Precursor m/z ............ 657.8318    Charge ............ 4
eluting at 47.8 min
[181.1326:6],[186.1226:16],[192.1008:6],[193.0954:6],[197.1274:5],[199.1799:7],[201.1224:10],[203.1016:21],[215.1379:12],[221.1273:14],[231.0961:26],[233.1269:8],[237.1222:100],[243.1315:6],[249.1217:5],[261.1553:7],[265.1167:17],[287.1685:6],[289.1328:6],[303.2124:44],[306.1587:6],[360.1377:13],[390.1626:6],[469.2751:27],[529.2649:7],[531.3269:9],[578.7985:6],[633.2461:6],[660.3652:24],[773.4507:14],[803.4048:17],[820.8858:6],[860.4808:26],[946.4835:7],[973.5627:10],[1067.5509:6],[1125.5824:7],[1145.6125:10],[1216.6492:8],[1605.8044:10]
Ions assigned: 303.2124 [y2 +KR], 531.3269 [y4 +LD], 660.3652 [y5 +E], 773.4507 [y6 +I], 860.4808 [y7 +S], 973.5627 [y8 +L], 1145.6125 [y10 +GD], 1216.6492 [y11 +A], 1605.8044 [y14 +PYE], 803.4048 [y14^2], 946.4835 [y17^2 +TGK], 1067.5509 [y19^2 +EL], 265.1167 [b2 +TY], 237.1222 [a2], 186.1226 [internal GK], 197.1274 [internal LT-H2O], 201.1224 [internal LS], 203.1016 [internal TE-CO], 215.1379 [internal LT], 231.0961 [internal TE], 243.1315 [internal EL], 287.1685 [internal TGK], 360.1377 [internal TEE], 390.1626 [internal PYE], 633.2461 [internal PYEAGD]
Interpretation: TYTEELTGKPYEAGDLSIELDKR
Estimated probability: 99%
Alternative assignments: none
Molecular formula: C115H182N28O42 | Precursor error: +0.6 ppm | Explained intensity: 77% | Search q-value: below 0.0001 | Residues the ladder does not order: T1-Y2, T3-E4, E5-L6, T7-K9, P10-E12, G14-D15, L20-D21, K22-R23

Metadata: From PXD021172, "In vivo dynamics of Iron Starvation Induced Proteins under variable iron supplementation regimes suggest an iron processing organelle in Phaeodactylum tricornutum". Source organism: Phaeodactylum tricornutum. Protein cleavage by trypsin. The spectra were recorded on Q Exactive Plus.